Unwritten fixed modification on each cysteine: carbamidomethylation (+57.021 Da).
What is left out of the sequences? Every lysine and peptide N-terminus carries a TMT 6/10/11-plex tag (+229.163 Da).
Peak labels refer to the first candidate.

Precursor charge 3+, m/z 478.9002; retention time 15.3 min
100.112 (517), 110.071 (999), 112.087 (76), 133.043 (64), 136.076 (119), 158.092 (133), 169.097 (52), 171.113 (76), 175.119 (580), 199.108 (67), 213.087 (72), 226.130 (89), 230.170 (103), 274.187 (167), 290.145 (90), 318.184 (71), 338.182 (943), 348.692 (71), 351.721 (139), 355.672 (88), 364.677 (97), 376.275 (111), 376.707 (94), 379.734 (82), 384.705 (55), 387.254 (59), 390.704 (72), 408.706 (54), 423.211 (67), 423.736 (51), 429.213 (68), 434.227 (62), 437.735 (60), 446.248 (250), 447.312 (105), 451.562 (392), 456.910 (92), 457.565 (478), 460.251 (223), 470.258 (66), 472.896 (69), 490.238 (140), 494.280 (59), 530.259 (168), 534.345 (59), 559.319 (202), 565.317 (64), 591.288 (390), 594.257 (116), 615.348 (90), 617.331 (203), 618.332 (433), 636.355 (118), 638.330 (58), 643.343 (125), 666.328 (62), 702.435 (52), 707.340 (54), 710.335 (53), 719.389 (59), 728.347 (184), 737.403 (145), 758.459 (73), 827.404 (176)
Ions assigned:
175.119 → y1
490.238 → y3
591.288 → y4
728.347 → y5
364.677 → y5++
434.227 → b2
594.257 → b3
707.340 → b4
158.092 → y1-NH3
710.335 → y5-H2O
355.672 → y5-H2O++
530.259 → b3-CH4SO
643.343 → b4-CH4SO
457.565 → p-CH4SO+++
472.896 → p-H2O+++
110.071 → immonium H
112.087 → immonium R-NH3
133.043 → immonium C(cam)
230.170 → tag ion
Candidate: GM[Oxidation]CIHTWER
Estimated probability: 0.99
Mods: oxidation on M2; Chemical formula: C58[13C]4H96N17[15N]O17S2; Theoretical neutral mass: 1433.6747 Da; Error: +2.8 ppm; Explained intensity: 39%; Backbone bonds with an ion: 6 of 8; Stretches of unproven order: G1-M2, W7-E8

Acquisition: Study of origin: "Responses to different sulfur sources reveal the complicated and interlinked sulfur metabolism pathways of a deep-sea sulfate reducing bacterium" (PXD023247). Taxonomy: Oceanidesulfovibrio marinus. The proteins underwent trypsin digestion. The instrument was Q Exactive Plus, and the fragmentation method was HCD.